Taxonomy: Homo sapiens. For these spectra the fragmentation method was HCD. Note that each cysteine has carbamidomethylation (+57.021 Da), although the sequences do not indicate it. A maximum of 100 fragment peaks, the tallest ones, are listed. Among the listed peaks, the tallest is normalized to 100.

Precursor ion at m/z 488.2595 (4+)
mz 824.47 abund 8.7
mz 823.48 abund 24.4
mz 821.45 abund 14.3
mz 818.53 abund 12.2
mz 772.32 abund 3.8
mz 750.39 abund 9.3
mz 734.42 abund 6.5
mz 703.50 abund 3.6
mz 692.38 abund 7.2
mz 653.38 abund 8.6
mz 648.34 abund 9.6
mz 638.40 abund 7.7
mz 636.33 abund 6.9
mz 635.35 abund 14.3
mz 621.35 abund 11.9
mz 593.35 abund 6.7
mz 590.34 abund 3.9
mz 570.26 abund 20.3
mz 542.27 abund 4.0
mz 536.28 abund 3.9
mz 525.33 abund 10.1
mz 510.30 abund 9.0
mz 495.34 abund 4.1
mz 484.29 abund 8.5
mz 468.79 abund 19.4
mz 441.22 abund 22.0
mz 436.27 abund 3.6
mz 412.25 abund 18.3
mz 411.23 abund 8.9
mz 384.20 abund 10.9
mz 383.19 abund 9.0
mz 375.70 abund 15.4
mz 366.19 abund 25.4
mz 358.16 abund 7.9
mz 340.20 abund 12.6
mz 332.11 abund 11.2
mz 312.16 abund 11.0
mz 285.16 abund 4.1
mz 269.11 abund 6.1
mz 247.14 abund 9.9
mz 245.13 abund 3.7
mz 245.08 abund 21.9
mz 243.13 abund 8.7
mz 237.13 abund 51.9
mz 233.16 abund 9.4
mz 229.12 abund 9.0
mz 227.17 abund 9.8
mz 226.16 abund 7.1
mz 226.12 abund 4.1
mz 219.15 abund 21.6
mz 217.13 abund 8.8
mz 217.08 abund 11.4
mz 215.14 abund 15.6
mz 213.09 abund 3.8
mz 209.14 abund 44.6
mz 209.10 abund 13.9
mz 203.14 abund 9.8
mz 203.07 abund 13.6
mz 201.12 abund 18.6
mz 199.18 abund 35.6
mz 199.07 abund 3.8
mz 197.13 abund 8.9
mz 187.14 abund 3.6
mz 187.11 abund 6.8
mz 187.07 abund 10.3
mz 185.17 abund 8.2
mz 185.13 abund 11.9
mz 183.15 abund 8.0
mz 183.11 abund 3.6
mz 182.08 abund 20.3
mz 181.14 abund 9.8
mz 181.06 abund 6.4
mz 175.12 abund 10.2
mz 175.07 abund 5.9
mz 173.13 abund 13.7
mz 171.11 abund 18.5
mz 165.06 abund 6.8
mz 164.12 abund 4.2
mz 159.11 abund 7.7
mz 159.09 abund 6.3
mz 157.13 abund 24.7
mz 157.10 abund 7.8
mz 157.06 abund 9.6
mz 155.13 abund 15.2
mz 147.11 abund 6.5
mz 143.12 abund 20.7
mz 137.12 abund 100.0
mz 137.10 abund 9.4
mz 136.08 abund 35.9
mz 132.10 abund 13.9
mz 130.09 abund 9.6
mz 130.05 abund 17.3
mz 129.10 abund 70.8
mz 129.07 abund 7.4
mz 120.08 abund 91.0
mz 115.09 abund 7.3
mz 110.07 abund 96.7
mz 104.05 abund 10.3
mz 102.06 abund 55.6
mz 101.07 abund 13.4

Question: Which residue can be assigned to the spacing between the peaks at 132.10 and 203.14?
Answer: The match is alanine (A): gap 71.04, residue mass 71.04.

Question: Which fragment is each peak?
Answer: imm. H at 110.07, imm. F at 120.08, imm. E at 102.06, b(2) at 237.13, a(2) at 209.14, b(3)-H2O at 366.19, y(8) at 823.48, b(4) at 441.22, b(5) at 570.26, y(9)++ at 468.79, y(8)++ at 412.25, y(1) at 132.10, imm. Q at 101.07, y(3) at 340.20, y(2)-H2O at 185.13, internal ESD at 332.11, b(3) at 384.20, y(10)++ at 525.33, y(2) at 203.14, y(5) at 510.30, y(4) at 411.23, internal DEL at 358.16, y(6) at 638.40, a(5) at 542.27, b(7) at 772.32, internal KVAH at 436.27

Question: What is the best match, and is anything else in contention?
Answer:
1. HVFGESDELIGQKVAHAL | firm, 99%

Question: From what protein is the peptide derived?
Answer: Triosephosphate isomerase (TPI1, P60174), residues 101 to 118.

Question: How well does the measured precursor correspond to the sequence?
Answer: Error in ppm: +4.2 (calculated m/z 488.2574).